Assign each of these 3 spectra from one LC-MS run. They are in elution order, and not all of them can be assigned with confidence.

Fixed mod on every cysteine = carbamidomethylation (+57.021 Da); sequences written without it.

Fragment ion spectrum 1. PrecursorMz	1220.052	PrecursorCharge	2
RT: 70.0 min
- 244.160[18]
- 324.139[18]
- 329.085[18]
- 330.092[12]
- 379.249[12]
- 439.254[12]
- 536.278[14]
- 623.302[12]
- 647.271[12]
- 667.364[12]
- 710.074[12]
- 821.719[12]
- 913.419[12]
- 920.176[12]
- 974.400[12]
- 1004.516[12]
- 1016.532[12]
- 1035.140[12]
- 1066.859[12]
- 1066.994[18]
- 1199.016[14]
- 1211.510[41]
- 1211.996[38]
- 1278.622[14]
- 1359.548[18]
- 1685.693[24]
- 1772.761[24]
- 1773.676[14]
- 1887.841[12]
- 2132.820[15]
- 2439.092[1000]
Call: LPLDIDSPTQSENSSSSQQT[Phospho]PK, 20% or LPLDIDSPTQSENSSSS[Phospho]QQTPK, 10% or LPLDIDSPTQSENSSS[Phospho]SQQTPK, 5% or LPLDIDSPTQSENSS[Phospho]SSQQTPK, 5%
Neutral mass: 2438.089 Da
Labelled peaks under the best match: y2 at 244.160; y12 at 1359.548; y15 at 1685.693; y16 at 1772.761; b4 at 439.254; b6 at 667.364; b12-H2O at 1278.622; precursor-NH3(2+) at 1211.510; precursor at 2439.092; precursor-NH3(2+) iso1 at 1211.996

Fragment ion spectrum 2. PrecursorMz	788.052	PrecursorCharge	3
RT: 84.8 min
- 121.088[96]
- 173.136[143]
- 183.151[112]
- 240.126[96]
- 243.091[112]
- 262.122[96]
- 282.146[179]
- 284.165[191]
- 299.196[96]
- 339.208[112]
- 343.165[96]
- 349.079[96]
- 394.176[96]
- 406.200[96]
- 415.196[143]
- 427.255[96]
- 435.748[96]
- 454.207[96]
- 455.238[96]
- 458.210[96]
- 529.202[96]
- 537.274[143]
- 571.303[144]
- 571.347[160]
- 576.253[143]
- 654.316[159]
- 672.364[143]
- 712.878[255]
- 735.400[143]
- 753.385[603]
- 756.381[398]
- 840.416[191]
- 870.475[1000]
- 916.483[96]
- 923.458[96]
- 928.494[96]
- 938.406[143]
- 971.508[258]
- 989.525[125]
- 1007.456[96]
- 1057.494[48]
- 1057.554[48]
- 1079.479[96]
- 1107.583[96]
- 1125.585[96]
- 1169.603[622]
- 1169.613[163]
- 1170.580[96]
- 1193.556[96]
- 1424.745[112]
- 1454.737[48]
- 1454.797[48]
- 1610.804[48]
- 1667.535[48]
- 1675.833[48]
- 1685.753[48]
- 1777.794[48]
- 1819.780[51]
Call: S[Phospho]LTMPAAVSPGTPTTPTTPTTPR, 60% or SLT[Phospho]MPAAVSPGTPTTPTTPTTPR, 30%
Neutral mass: 2361.134 Da
Labelled peaks under the best match: y5 at 571.303; y6 at 672.364; y8 at 870.475; y8(2+) at 435.748; y9 at 971.508; y11 at 1169.613; y14 at 1424.745; y14(2+) at 712.878; y15(2+) at 756.381; y16 at 1610.804; b9 at 938.406; b12 at 1193.556; y19-H2O(2+) at 916.483; b3-H3PO4 at 284.165; b4-H3PO4 at 415.196; b7-H3PO4 at 654.316; b8-H3PO4 at 753.385; b9-H3PO4 at 840.416; internal-PAAV at 339.208; internal-SPGT at 343.165

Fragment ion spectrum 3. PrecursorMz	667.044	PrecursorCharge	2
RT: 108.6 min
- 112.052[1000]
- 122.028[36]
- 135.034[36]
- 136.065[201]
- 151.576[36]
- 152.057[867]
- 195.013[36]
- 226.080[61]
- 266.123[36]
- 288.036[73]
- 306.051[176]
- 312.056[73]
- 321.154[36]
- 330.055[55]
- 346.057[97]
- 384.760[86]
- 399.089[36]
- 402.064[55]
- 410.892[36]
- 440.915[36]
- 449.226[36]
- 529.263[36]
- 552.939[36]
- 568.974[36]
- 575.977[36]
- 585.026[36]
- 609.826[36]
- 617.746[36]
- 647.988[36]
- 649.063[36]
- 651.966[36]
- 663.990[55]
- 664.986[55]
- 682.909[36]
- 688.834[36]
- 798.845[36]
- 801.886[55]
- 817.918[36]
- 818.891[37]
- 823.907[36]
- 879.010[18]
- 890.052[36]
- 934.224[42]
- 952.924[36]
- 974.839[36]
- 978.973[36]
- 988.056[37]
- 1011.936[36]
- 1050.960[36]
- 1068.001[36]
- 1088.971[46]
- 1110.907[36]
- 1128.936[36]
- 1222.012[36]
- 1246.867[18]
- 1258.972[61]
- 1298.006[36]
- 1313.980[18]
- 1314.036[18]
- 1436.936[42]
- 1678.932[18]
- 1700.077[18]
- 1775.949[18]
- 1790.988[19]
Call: not identified
Neutral mass: 1332.073 Da

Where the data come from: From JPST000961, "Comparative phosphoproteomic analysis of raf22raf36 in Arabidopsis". Sample source (organism): Arabidopsis thaliana. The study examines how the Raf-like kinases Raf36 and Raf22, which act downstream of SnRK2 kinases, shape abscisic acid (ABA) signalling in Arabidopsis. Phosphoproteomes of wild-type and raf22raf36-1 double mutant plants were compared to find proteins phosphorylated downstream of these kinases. For digestion, trypsin was used. Note that the instrument was TripleTOF 5600.